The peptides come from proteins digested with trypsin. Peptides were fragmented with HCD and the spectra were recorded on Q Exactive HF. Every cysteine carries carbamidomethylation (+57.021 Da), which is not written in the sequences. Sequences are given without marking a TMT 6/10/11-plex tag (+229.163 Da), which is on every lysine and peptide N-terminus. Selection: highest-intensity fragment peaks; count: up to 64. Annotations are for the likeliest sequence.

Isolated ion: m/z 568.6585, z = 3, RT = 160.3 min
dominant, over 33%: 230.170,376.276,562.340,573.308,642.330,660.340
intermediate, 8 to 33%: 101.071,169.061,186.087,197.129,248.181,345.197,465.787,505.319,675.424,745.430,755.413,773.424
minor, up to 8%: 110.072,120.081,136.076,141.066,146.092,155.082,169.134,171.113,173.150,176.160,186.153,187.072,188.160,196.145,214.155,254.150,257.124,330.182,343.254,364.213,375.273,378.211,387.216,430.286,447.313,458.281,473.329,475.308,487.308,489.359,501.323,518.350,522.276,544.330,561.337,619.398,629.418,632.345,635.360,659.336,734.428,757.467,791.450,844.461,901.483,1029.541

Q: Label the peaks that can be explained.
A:
376.276 → y1 +K
505.319 → y2 +E
562.340 → y3 +G
675.424 → y4 +I
345.197 → b1 +D
458.281 → b2 +L
573.308 → b3 +D
660.340 → b4 +S
773.424 → b5 +I
844.461 → b6 +A
901.483 → b7 +G
1029.541 → b8 +Q
487.308 → y2-18
544.330 → y3-18
642.330 → b4-18
755.413 → b5-18
430.286 → a2
632.345 → a4
745.430 → a5
169.061 → int GE-18
171.113 → int IG
186.087 → int GQ
187.072 → int GE
257.124 → int AGQ
101.071 → imm Q
230.170 → intact tag

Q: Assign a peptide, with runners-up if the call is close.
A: DLDSIAGQIGEK (confidence 99%)

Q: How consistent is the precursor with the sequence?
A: Taking 568.6575 as the calculated m/z, the error equals +1.7 ppm.

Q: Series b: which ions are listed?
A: b1, b2, b3, b4, b5, b6, b7 and b8.

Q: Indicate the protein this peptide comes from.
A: 40S ribosomal protein S19 (EHUX00137_LOCUS33133, A0A6V2UCB3), residues 149 to 160; number of other genes with the same peptide: 1.

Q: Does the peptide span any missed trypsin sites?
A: Count: 0.